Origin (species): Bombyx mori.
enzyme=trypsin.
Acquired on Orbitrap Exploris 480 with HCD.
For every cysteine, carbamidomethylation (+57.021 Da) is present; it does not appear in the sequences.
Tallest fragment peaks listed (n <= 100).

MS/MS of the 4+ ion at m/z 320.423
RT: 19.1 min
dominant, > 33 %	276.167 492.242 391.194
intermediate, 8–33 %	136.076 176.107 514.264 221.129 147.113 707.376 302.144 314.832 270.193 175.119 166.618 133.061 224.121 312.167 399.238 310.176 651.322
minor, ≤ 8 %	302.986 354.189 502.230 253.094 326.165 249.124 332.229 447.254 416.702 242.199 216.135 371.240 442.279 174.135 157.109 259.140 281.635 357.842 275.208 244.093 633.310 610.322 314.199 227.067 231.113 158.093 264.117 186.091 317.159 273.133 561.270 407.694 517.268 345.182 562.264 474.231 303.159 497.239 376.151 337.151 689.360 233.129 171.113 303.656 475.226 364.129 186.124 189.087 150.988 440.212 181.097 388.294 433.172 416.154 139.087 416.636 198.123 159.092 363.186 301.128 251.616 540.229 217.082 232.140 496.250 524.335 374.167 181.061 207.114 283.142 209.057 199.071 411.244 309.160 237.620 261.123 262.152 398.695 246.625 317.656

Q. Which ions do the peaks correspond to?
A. 147.11 y1 | 275.21 y2 | 332.23 y3 | 166.62 y3(2+) | 447.25 y4 | 610.32 y5 | 707.38 y6 | 354.19 y6(2+) | 474.23 b8(2+) | 689.36 y6-H2O | 345.18 y6-H2O(2+) | 517.27 y9-NH3(2+) | 136.08 imm. Y

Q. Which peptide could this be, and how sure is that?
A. IDQSKPYDGKK
How sure: 0.99
Likely co-fragmented peptide: RLEDHYK, 3+, precursor 320.84. Ions: 270.19 b2 | 310.18 y2 | 399.24 b3 | 514.26 b4 | 562.26 y4 | 651.32 b5